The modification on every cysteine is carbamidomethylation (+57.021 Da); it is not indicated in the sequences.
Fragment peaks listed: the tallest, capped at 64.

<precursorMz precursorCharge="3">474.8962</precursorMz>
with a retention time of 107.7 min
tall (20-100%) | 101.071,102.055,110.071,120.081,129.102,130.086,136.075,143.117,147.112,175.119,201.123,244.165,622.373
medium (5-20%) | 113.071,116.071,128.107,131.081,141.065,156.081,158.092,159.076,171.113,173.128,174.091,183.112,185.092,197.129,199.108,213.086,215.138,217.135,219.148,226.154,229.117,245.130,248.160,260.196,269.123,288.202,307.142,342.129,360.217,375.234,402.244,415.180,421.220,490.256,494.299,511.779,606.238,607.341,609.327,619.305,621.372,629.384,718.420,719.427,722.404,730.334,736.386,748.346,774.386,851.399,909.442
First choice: DIEGFLEENQTK - very high, 99%
Precursor error: -0.5 ppm; Bond coverage: 7 of 11; Protein's organism: Mus musculus; Precursor neutral mass: 1421.667 Da
Annotation: 120.081 (imm(F)); 201.123 (a(2)); 129.102 (y(1)-H2O); 147.112 (y(1)); 130.086 (y(1)-NH3); 102.055 (imm(E)); 101.071 (imm(Q)); 748.346 (y(6)); 229.117 (b(2)); 619.305 (y(5)); 415.180 (b(4)); 490.256 (y(4)); 730.334 (y(6)-H2O); 116.071 (y(2)-NH3++); 248.160 (y(2))

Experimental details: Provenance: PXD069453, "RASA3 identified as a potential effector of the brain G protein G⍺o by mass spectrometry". This sample is of Mus musculus origin. Proteins were proteolysed with trypsin. Spectra from Q Exactive Plus.